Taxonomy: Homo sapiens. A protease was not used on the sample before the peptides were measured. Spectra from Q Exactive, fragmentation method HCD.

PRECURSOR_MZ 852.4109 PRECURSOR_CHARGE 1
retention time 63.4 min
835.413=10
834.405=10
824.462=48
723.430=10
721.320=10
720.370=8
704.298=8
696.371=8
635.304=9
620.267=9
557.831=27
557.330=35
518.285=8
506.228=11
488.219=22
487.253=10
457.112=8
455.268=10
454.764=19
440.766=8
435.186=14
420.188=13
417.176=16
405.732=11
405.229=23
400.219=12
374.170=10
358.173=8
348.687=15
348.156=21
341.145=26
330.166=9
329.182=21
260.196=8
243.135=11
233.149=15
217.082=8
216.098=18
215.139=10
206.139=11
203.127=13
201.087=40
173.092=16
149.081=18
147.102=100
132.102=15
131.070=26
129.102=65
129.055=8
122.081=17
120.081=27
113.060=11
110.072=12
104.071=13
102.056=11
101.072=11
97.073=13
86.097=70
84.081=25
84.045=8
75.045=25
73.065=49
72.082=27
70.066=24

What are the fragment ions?
84.045 [immonium E-H2O]; 86.097 [immonium L/I]; 102.056 [immonium E]; 120.081 [immonium F]; 132.102 [y1]; 173.092 [a2]; 201.087 [b2]; 215.139 [y2-H2O]; 233.149 [y2]; 329.182 [y3-H2O]; 348.156 [b3]; 374.170 [internal SANT]; 400.219 [y4-H2O]; 417.176 [b4-H2O]; 420.188 [internal FSAN]; 435.186 [b4]; 487.253 [y5-H2O]; 488.219 [b5-H2O]; 506.228 [b5]; 620.267 [b6]; 635.304 [y6-NH3]; 704.298 [b7-NH3]; 721.320 [b7]; 834.405 [parent-H2O]; 835.413 [parent-H2O iso1]

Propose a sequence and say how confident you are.
AEFSANTL
Probability correct: 99%
Alternatives: none

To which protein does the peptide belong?
Zinc finger protein 40 (HIVEP1, P15822), residues 1475 to 1482.